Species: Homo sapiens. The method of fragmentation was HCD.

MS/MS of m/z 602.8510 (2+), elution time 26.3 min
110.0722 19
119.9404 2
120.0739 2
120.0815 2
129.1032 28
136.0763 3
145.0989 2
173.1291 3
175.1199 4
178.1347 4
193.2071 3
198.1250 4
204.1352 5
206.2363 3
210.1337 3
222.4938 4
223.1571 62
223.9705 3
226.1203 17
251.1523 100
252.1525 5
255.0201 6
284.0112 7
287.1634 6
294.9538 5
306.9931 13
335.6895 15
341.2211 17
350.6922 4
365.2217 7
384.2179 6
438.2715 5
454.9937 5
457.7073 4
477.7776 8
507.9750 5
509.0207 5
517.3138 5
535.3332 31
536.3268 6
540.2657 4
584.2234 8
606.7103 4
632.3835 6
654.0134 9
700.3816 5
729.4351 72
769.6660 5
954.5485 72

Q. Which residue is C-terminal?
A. Lysine, written K.

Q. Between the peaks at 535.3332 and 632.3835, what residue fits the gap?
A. Gap: 97.0503 | Match: proline (P) | Residue mass: 97.0528

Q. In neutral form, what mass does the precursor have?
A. The neutral mass is 1203.687 Da, from (m/z − 1.00728) × 2.

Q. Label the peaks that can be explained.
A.
ion	m/z
y3	341.2211
y4	438.2715
y5	535.3332
y6	632.3835
y7	729.4351
y7++	365.2217
y9	954.5485
y9++	477.7776
b2	251.1523
b5++	287.1634
b6++	335.6895
b7++	384.2179
y1-H2O	129.1032
a2	223.1571
PQ-CO internal	198.1250
PQ internal	226.1203
imm H	110.0722

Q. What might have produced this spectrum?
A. HLPQPPPPPPK [99%]

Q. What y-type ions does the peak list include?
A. y3, y4, y5, y6, y7 and y9.

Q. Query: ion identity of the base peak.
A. The identity of the m/z 251.1523 peak is b2: the first 2 residues (HL), charge 1+.

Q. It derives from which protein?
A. Zinc finger and BTB domain-containing protein 39 (ZBTB39, O15060), residues 198 to 208.